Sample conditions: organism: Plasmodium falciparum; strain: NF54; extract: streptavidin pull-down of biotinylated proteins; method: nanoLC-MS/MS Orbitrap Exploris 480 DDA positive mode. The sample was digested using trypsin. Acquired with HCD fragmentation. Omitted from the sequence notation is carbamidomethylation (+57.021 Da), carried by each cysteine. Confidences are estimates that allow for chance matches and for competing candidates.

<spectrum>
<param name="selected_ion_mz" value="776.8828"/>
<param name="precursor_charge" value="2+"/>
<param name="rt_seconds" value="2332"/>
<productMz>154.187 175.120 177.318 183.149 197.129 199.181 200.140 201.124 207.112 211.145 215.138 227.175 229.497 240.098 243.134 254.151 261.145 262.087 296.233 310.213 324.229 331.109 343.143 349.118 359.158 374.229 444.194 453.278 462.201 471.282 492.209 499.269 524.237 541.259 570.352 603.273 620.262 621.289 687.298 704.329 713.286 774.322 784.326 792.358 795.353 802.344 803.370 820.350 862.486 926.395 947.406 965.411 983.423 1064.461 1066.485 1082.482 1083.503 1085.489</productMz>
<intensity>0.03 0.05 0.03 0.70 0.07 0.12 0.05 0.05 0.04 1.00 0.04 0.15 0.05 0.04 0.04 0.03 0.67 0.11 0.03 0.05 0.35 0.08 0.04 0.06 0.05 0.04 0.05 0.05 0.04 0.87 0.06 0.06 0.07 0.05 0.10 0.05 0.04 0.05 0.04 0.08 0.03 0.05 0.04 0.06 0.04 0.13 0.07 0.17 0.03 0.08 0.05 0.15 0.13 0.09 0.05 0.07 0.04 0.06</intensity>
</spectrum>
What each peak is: 261.145 y2, 374.229 y3, 471.282 y4, 570.352 y5, 262.087 b2, 349.118 b3, 462.201 b4, 820.350 b8, 983.423 b9, 1082.482 b10, 243.134 y2-H2O, 331.109 b3-H2O, 444.194 b4-H2O, 802.344 b8-H2O, 965.411 b9-H2O, 792.358 a8, 183.149 internal PL-CO, 197.129 internal VP, 199.181 internal LL-CO, 201.124 internal SI, 211.145 internal PL, 227.175 internal LL, 310.213 internal VPL, 324.229 internal PLL, 359.158 internal GTEA
Top hit: TCSIGTEAYVPLLE
Est. probability: 99%
Elemental formula: C68H109N15O24S | Share of listed intensity explained: 77% | Backbone bonds with an ion: 8 of 13 | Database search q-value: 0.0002 | Precursor neutral mass: 1551.751 Da | Order not shown by the fragments: T1-C2, G5-A8, L13-E14